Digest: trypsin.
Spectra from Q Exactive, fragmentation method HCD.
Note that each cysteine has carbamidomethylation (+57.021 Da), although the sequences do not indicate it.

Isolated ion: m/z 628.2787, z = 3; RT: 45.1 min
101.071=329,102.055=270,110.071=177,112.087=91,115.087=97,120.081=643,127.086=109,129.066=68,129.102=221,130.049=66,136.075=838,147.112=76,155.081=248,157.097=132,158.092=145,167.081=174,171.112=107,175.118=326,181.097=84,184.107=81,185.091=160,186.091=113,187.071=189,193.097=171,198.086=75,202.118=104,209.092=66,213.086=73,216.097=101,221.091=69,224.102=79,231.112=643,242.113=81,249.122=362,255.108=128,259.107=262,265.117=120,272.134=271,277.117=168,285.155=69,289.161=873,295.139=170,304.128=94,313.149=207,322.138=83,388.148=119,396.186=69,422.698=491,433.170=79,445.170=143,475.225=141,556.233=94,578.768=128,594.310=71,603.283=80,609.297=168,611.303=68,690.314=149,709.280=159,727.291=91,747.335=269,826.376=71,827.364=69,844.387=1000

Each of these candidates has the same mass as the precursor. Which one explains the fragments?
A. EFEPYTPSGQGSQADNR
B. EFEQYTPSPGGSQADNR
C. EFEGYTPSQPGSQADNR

Result: C, EFEGYTPSQPGSQADNR.

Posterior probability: 0.99
Annotation: 844.387 -> y8; 289.161 -> y2; 136.075 -> immonium Y; 120.081 -> immonium F; 422.698 -> y8^2+; 249.122 -> a2; 101.071 -> immonium Q; 175.118 -> y1; 272.134 -> y2-17; 102.055 -> a1; 747.335 -> y7; 259.107 -> b2-18; 155.081 -> PG internal; 313.149 -> PSQ internal; 187.071 -> EG internal; 167.081 -> PS-18 internal; 193.097 -> GY-28 internal; 295.139 -> PSQ-18 internal; 277.117 -> b2; 185.091 -> PS internal; 709.280 -> b6-18; 690.314 -> y6; 158.092 -> y1-17; 445.170 -> b4-18; 475.225 -> y4; 157.097 -> PS-28 internal; 578.768 -> y11^2+; 265.117 -> YT internal; 388.148 -> b3-18; 127.086 -> PG-28 internal; 216.097 -> SQ internal; 556.233 -> PGSQAD internal; 304.128 -> GYT-18 internal; 112.087 -> immonium R-17; 727.291 -> b6; 322.138 -> GYT internal; 242.113 -> PGS internal; 603.283 -> y5; 224.102 -> PGS-18 internal; 198.086 -> SQ-18 internal; 826.376 -> y8-18; 221.091 -> GY internal; 827.364 -> y8-17